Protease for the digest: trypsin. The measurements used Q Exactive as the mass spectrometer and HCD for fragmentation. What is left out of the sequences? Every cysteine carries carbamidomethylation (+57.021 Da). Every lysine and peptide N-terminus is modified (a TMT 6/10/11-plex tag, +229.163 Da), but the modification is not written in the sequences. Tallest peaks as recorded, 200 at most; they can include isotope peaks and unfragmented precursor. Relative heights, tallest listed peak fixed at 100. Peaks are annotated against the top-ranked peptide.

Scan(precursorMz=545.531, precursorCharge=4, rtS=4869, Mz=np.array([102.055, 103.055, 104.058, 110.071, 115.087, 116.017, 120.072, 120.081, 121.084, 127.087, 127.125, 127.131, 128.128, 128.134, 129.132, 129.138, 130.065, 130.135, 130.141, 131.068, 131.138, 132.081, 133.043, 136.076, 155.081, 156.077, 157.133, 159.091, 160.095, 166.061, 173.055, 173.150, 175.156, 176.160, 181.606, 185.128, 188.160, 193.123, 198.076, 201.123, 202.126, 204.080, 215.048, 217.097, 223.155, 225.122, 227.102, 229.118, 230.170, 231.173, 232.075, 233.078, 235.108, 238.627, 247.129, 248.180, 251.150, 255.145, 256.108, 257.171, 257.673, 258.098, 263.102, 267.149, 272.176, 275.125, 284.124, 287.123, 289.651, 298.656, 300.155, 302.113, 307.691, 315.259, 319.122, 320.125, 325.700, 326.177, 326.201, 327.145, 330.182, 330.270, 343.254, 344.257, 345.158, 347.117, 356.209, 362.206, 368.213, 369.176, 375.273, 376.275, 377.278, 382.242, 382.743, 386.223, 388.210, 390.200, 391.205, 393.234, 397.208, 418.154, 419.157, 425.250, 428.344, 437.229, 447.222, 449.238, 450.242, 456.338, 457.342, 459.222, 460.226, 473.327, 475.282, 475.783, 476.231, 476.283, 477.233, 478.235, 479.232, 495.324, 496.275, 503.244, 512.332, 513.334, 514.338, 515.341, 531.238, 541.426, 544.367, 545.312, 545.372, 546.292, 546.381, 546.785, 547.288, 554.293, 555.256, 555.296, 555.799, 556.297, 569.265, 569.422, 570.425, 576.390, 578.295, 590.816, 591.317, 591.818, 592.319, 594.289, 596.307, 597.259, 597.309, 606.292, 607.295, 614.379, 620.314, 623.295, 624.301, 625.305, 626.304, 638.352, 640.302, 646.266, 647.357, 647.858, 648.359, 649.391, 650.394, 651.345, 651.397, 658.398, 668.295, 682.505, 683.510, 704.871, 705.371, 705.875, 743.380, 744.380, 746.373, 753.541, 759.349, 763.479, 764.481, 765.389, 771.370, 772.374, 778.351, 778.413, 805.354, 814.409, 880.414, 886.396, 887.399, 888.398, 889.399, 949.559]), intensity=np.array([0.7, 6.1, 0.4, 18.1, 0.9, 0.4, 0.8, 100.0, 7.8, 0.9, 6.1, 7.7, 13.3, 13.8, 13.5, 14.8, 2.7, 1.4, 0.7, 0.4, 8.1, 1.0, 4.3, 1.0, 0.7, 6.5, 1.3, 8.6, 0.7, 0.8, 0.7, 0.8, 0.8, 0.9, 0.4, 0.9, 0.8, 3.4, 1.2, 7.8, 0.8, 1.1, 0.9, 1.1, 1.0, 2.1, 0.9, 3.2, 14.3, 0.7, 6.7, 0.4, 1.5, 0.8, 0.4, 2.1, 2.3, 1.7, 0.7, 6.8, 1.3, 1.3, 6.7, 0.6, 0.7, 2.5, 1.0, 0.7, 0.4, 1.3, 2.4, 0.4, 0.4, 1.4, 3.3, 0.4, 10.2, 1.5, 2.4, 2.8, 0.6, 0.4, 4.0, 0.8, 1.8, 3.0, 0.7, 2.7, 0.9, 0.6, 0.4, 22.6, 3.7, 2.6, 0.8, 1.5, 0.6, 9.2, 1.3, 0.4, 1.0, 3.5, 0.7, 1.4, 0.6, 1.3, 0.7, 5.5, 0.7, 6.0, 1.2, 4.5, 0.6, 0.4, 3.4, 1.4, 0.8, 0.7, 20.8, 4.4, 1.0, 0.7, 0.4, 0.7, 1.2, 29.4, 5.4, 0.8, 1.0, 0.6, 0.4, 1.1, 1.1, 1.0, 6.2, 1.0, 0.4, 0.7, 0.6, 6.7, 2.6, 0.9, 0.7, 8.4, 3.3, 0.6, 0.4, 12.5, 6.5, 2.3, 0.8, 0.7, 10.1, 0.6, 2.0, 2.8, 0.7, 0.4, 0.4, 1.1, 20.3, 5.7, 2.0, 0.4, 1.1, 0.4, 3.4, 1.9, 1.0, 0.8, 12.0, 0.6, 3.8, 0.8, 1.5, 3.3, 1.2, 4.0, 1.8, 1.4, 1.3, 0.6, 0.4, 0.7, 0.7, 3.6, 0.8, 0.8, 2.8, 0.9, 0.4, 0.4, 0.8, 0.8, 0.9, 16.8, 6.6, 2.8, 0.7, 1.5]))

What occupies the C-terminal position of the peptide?
Lysine, written K.

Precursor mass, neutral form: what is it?
2178.095 Da; that is (m/z − 1.00728) times 4.

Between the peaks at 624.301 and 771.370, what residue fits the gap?
The two peaks differ by 147.069; this matches phenylalanine (F), residue mass 147.068.

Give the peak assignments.
376.275	y1 +K
513.334	y2 +H
257.171	y2^2+
650.394	y3 +H
325.700	y3^2+
763.479	y4 +L
382.242	y4^2+
949.559	y5 +W
475.282	y5^2+
555.296	y6^2+ +C
590.816	y7^2+ +A
647.357	y8^2+ +I
704.871	y9^2+ +D
778.413	y10^2+ +F
390.200	b1 +C
477.233	b2 +S
624.301	b3 +F
771.370	b4 +F
886.396	b5 +D
495.324	y2-18
459.222	b2-18
606.292	b3-18
362.206	a1
449.238	a2
596.307	a3
743.380	a4
157.133	int(IA-28)
185.128	int(IA)
201.123	int(DI-28)
204.080	int(AC-28)
217.097	int(SF-18)
223.155	int(LH-28)
229.118	int(DI)
232.075	int(AC)
235.108	int(SF)
247.129	int(HH-28)
251.150	int(LH)
263.102	int(FD)
275.125	int(HH)
300.155	int(DIA)
319.122	int(CW-28)
345.158	int(IAC)
347.117	int(CW)
388.210	int(LHH)
418.154	int(ACW)
437.229	int(WLH)
447.222	int(FDIA)
531.238	int(IACW)
597.259	int(CWLH)
110.071	Imm-H
120.081	Imm-F
133.043	Imm-C(cam)
159.091	Imm-W
230.170	whole tag
127.125	reporter ion
127.131	reporter ion
128.128	reporter ion
128.134	reporter ion
129.132	reporter ion
129.138	reporter ion
130.135	reporter ion
130.141	reporter ion
131.138	reporter ion
121.084	Imm-F 13C
160.095	Imm-W 13C
202.126	int(DI-28) 13C
231.173	whole tag 13C
233.078	int(AC) 13C
257.673	y2^2+ 13C
320.125	int(CW-28) 13C
326.201	y3^2+ 13C
377.278	y1 13C
382.743	y4^2+ 13C
391.205	b1 13C
419.157	int(ACW) 13C
450.242	a2 13C
460.226	b2-18 13C
475.783	y5^2+ 13C
476.283	y5^2+ 13C2
478.235	b2 13C
514.338	y2 13C
515.341	y2 13C2
555.799	y6^2+ 13C
556.297	y6^2+ 13C2
591.317	y7^2+ 13C
591.818	y7^2+ 13C2
592.319	y7^2+ 13C3
597.309	a3 13C
607.295	b3-18 13C
625.305	b3 13C
626.304	b3 13C2
647.858	y8^2+ 13C
648.359	y8^2+ 13C2
651.397	y3 13C
705.371	y9^2+ 13C
705.875	y9^2+ 13C2
744.380	a4 13C
764.481	y4 13C
772.374	b4 13C
887.399	b5 13C
888.398	b5 13C2
889.399	b5 13C3

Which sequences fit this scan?
CSFFDIACWLHHK
Reliability: confident

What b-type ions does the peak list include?
b1, b2, b3, b4 and b5.